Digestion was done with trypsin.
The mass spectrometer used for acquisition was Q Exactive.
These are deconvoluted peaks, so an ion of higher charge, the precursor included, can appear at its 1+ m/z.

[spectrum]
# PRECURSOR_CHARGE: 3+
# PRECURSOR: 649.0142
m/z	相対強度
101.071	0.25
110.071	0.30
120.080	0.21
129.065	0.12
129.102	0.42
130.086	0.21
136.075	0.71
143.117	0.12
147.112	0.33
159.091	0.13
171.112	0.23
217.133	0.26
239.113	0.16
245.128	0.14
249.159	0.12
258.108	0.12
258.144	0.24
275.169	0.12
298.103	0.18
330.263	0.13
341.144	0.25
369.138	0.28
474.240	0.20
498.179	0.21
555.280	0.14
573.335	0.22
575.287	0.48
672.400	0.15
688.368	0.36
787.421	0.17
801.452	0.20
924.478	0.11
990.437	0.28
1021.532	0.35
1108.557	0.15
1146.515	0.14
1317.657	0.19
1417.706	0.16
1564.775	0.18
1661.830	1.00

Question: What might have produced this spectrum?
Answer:
1. LGLPFTHASPHDVGLQQK (very strong)

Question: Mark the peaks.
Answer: 147.11 [y1]; 275.17 [y2]; 573.34 [y5]; 672.40 [y6]; 787.42 [y7]; 1108.56 [y10]; 1417.71 [y13]; 1564.78 [y14]; 1661.83 [y15]; 171.11 [b2]; 924.48 [b9]; 1021.53 [b10]; 129.10 [y1-H2O]; 130.09 [y1-NH3]; 258.14 [y2-NH3]; 143.12 [a2]; 217.13 [int(PF-CO)]; 239.11 [int(TH)]; 245.13 [int(PF)]; 101.07 [Imm-Q]; 110.07 [Imm-H]; 120.08 [Imm-F]

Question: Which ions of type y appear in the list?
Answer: y1, y2, y5, y6, y7, y10, y13, y14 and y15.

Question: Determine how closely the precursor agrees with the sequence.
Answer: That is an error of -0.5 ppm, since the calculated m/z is 649.0145.

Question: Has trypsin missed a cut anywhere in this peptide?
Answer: None present.

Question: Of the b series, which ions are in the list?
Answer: b2, b9 and b10.